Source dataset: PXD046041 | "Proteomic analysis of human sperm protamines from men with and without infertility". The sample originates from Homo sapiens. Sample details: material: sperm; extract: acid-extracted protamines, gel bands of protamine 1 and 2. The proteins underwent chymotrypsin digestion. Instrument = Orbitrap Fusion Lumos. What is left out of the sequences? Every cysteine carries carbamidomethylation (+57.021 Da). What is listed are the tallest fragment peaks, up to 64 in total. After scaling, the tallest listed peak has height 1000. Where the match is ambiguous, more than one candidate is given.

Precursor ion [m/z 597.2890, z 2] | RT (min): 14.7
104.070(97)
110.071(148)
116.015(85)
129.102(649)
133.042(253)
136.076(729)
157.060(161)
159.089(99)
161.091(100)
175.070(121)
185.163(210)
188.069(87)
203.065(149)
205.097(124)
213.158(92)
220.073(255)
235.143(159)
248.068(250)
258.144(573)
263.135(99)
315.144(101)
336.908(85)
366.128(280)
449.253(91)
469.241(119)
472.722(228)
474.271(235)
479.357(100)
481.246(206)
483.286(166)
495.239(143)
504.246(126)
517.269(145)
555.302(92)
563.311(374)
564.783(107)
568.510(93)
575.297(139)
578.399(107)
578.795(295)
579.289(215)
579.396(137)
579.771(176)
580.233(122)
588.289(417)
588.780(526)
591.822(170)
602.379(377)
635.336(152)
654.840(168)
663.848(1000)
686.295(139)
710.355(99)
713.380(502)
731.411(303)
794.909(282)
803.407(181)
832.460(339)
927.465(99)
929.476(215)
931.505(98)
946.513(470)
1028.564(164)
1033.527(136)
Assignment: CSNTEKRLW
Confidence in the match: 99%
Competing matches: nothing close
Modifications: only the fixed ones
Elemental formula: C50H80N16O16S
Precursor error: -2.0 ppm
Bonds covered: 7 of 8
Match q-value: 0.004
Protein match: Semenogelin-2 (SEMG2, Q02383)
Position in protein: 159-167
Precursor neutral mass: 1192.563 Da
Labelled peaks:
y1	205.097
y3	474.271
y4	602.379
y5	731.411
y6	832.460
y7	946.513
y8	1033.527
y8^2	517.269
b2	248.068
b8^2	495.239
y7-NH3	929.476
a1	133.042
a2	220.073
parent-H2O^2	588.289
parent-NH3^2	588.780
Imm-W	159.089